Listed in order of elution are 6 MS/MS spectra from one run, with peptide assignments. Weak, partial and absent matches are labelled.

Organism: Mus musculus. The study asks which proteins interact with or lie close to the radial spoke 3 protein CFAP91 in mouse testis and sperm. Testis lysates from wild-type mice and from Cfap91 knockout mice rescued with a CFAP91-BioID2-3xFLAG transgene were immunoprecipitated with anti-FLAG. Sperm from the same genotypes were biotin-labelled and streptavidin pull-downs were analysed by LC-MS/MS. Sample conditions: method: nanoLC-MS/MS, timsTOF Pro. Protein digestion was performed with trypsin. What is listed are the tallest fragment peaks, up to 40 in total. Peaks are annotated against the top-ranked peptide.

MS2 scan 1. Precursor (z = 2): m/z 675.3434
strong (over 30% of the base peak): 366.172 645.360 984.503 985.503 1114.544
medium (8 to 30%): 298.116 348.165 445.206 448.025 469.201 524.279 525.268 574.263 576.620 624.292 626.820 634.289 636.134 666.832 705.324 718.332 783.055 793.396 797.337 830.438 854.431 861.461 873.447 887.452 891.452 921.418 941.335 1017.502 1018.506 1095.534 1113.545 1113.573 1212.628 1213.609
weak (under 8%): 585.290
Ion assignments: 645.360 y5 | 830.438 y7 | 887.452 y8 | 984.503 y9 | 1113.545 y10 | 366.172 b3 | 634.289 b6 | 705.324 b7 | 1017.502 b10 | 1095.534 y10-H2O | 348.165 b3-H2O | 666.832 precursor-NH3++ | 524.279 PGNAAI internal | 1018.506 b10 13C | 1114.544 y10 13C
Likeliest peptide: HVEPGNAAIQE(cam)K, leaning

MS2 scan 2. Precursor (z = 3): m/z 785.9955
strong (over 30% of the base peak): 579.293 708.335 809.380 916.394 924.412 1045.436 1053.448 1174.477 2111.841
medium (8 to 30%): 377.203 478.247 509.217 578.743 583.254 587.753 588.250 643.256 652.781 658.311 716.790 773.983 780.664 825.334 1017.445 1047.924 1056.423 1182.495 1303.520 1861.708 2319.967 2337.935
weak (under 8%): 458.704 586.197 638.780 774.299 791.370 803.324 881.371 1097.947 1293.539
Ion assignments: 377.203 y3 | 478.247 y4 | 579.293 y5 | 708.335 y6 | 809.380 y7 | 924.412 y8 | 1053.448 y9 | 1182.495 y10 | 658.311 b5 | 916.394 b7 | 458.704 b7++ | 1045.436 b8 | 1174.477 b9 | 1303.520 b10 | 716.790 b11++ | 774.299 b12++ | 791.370 y7-H2O | 1293.539 y11-H2O | 1047.924 y17-H2O++ | 1097.947 y18-NH3++ | 578.743 b9-H2O++ | 643.256 b10-H2O++ | 1861.708 b15-NH3 | 1017.445 a8
Likeliest peptide: (cam)-SVEREEEEEEEDTETTETK, tentative; or SVE(cam)REEEEEEEDTETTETK, doubtful; or SVERE(cam)EEEEEEDTETTETK, doubtful
Same sequence; the site is what is uncertain.

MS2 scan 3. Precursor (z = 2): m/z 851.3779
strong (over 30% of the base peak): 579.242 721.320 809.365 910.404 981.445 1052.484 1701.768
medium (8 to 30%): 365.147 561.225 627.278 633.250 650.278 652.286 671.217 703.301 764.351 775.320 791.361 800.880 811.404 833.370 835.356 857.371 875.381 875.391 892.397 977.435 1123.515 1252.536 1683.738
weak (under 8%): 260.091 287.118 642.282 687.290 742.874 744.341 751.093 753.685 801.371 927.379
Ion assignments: 809.365 y9 | 910.404 y10 | 981.445 y11 | 1052.484 y12 | 1123.515 y13 | 579.242 b5 | 650.278 b6 | 721.320 b7 | 1252.536 b14 | 791.361 y9-H2O | 892.397 y10-H2O | 561.225 b5-H2O | 703.301 b7-H2O | 875.391 b9-H2O
Likeliest peptide: (cam)-GTSFEAAATSGGSASSEK, doubtful; or GTSFE(cam)AAATSGGSASSEK, doubtful
Same sequence; the site is what is uncertain.

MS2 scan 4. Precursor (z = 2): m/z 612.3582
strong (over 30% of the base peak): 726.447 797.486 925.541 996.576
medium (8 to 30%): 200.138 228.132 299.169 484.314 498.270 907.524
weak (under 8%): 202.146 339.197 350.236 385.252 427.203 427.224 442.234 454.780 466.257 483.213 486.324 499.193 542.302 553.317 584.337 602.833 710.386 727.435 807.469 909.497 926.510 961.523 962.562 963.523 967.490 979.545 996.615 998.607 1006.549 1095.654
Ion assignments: 385.252 y3 | 484.314 y4 | 726.447 y6 | 797.486 y7 | 925.541 y8 | 996.576 y9 | 1095.654 y10 | 228.132 b2 | 299.169 b3 | 427.224 b4 | 498.270 b5 | 907.524 y8-H2O | 979.545 y9-NH3 | 200.138 a2
Likeliest peptide: (cam)-AVAQALEVIPR, fairly confident
Modified residues: carbamidomethylation on the N-terminus
Elemental formula: C54H94N16O16
Monoisotopic mass: 1222.7034 Da
Error: -1.2 ppm
Share of listed intensity explained: 80%
Backbone bonds with an ion: 7 of 10
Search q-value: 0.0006
Organism: Mus musculus

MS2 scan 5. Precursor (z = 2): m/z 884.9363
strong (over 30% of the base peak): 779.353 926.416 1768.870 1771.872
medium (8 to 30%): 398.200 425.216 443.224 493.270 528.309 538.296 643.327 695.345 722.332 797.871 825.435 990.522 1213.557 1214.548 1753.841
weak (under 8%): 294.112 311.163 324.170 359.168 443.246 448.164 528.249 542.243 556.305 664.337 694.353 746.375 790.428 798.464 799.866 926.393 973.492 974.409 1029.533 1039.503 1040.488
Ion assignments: 722.332 y8 | 779.353 y9 | 926.416 y10 | 1039.503 y11 | 1213.557 y13 | 443.224 b4 | 556.305 b5 | 990.522 b9 | 324.170 b3-H2O | 425.216 b4-H2O | 538.296 b5-H2O | 825.435 b8-H2O | 973.492 b9-NH3 | 1029.533 b10-H2O | 528.309 a5 | 1768.870 precursor
Likeliest peptide: (cam)-LGNTISSLFGGGTSSDAK, doubtful

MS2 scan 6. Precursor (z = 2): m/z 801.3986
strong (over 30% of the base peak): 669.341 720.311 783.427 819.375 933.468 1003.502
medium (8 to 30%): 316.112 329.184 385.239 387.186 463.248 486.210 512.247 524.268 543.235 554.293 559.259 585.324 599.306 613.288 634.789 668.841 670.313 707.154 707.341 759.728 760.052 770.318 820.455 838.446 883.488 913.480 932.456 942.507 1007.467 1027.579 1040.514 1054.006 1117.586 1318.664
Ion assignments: 720.311 y6 | 819.375 y7 | 932.456 y8 | 1003.502 y9 | 486.210 b5 | 599.306 b6 | 783.427 b8 | 707.341 y13-H2O++ | 316.112 ADE internal
Likeliest peptide: GLADELALVD(cam)ADTNK, doubtful; or GLADELALVDAD(cam)TNK, doubtful
Same sequence; the site is what is uncertain.